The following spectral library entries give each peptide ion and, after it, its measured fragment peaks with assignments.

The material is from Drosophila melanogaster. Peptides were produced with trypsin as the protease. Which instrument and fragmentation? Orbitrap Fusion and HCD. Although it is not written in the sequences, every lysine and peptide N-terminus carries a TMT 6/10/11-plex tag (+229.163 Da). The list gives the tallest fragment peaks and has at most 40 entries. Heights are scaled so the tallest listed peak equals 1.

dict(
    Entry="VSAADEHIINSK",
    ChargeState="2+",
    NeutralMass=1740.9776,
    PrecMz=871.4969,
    mz_values=np.array([230.170, 267.108, 301.243, 329.238, 376.275, 416.270, 459.312, 463.307, 470.240, 487.307, 558.344, 560.324, 577.350, 611.241, 673.371, 690.434, 701.402, 724.325, 774.419, 802.414, 803.518, 862.491, 862.986, 911.477, 939.473, 940.577, 1024.561, 1051.613, 1052.555, 1069.619, 1165.639, 1184.647, 1255.686, 1279.682, 1413.752, 1512.820, 1566.836, 1583.857, 1584.859, 1586.865]),
    intensity_values=np.array([1.00, 0.05, 0.30, 0.35, 0.23, 0.22, 0.09, 0.29, 0.15, 0.23, 0.15, 0.05, 0.54, 0.10, 0.74, 0.69, 0.06, 0.09, 0.10, 0.54, 0.28, 0.11, 0.13, 0.23, 0.70, 0.24, 0.08, 0.05, 0.36, 0.22, 0.18, 0.10, 0.08, 0.09, 0.19, 0.07, 0.05, 0.14, 0.23, 0.25]),
    ion=["whole tag", "EH internal", "a1", "b1", "y1", "b2", "a3", "y2", "b7^2", "b3", "b4", "y3-17", "y3", "", "b5", "y4", "", "", "a6", "b6", "y5", "p-18^2", "p-17^2", "a7", "b7", "y6", "a8", "y7-18", "b8", "y7", "b9", "y8", "y9", "b10", "y11", "", "", "", "", ""]
)
Reliability: almost certain

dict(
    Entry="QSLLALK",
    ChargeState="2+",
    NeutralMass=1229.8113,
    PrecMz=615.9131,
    mz_values=np.array([136.076, 175.119, 176.160, 188.160, 230.170, 248.181, 312.178, 330.166, 330.234, 358.229, 376.276, 417.266, 445.261, 472.297, 489.360, 505.318, 530.350, 540.335, 548.325, 558.345, 560.397, 585.381, 604.387, 606.908, 607.401, 643.434, 663.352, 671.429, 673.481, 675.424, 742.467, 786.566, 789.467, 815.472, 855.551, 873.599, 1001.656, 1072.693, 1073.693, 1075.700]),
    intensity_values=np.array([0.08, 0.09, 0.07, 0.07, 1.00, 0.23, 0.16, 0.09, 0.26, 0.47, 0.72, 0.08, 0.39, 0.06, 0.40, 0.11, 0.16, 0.08, 0.08, 0.51, 0.57, 0.07, 0.08, 0.10, 0.15, 0.07, 0.07, 0.58, 0.41, 0.05, 0.57, 0.18, 0.09, 0.06, 0.26, 0.47, 0.17, 0.38, 0.74, 0.58]),
    ion=["", "", "", "", "whole tag", "", "", "", "a1", "b1", "y1", "a2", "b2", "", "y2", "", "a3", "b3-18", "", "b3", "y3", "", "", "p-18^2", "p-17^2", "a4", "", "b4", "y4", "", "b5", "y5", "", "", "b6", "y6", "", "", "", ""]
)
Reliability: highly likely
Alternative assignments: QSIIAIK, less likely

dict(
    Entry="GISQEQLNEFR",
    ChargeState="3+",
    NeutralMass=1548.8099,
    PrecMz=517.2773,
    mz_values=np.array([120.081, 158.093, 175.120, 186.645, 190.098, 197.129, 216.099, 228.135, 230.171, 240.099, 241.083, 244.093, 258.109, 287.192, 299.182, 305.162, 322.188, 341.193, 372.282, 400.277, 433.221, 451.232, 459.315, 469.299, 486.326, 487.309, 504.336, 548.249, 565.275, 576.244, 587.374, 597.359, 615.369, 678.360, 716.418, 744.413, 789.393, 806.420, 872.472, 935.463]),
    intensity_values=np.array([0.09, 0.15, 0.38, 0.13, 0.07, 0.11, 0.09, 0.07, 0.11, 0.20, 0.21, 0.13, 0.07, 0.44, 0.08, 0.20, 0.72, 0.08, 0.52, 1.00, 0.08, 0.20, 0.14, 0.49, 0.23, 0.78, 0.32, 0.18, 0.74, 0.10, 0.22, 0.11, 0.67, 0.56, 0.14, 0.30, 0.17, 0.19, 0.11, 0.07]),
    ion=["imm. F", "y1-17", "y1", "", "", "", "SQ internal", "LN internal", "whole tag", "QE-18 internal", "", "NE internal", "QE internal", "b1", "", "y2-17", "y2", "", "a2", "b2", "y3-18", "y3", "a3", "b3-18", "", "b3", "", "y4-17", "y4", "", "a4", "b4-18", "b4", "y5", "a5", "b5", "y6-17", "y6", "b6", "y7"]
)
Reliability: almost certain